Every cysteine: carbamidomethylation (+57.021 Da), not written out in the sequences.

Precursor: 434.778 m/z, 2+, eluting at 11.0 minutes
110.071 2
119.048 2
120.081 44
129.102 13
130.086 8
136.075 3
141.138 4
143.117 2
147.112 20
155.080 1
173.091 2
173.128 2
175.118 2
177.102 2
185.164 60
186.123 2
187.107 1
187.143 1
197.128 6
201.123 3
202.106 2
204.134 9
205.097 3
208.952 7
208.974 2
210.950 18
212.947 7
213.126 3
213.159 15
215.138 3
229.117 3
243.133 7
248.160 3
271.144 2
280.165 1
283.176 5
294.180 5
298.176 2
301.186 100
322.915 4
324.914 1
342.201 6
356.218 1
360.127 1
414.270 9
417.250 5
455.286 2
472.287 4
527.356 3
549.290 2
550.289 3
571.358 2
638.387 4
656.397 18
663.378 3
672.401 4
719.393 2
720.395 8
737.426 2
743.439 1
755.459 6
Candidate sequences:
  IEVILPGK 0.99
Chemical formula: C41H73N9O11
Monoisotopic mass: 867.5430 Da
Share of listed intensity explained: 41%
Observed mass: 867.541 Da
Order not fixed by the main ion series: none
Labelled peaks:
147.112,y1 +K
204.134,y2 +G
301.186,y3 +P
414.270,y4 +L
527.356,y5 +I
755.459,y7 +EV
243.133,b2 +IE
342.201,b3 +V
455.286,b4 +I
129.102,y1-H2O
130.086,y1-NH3
186.123,y2-H2O
187.107,y2-NH3
283.176,y3-H2O
215.138,a2

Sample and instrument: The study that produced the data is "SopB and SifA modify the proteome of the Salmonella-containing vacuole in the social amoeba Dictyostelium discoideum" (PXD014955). The study covers Dictyostelium discoideum and Salmonella enterica subsp. enterica serovar Typhimurium str. 14028S. The sample: fraction: gel slice 7. Digestion was done with trypsin. Data were collected with HCD fragmentation on Q Exactive.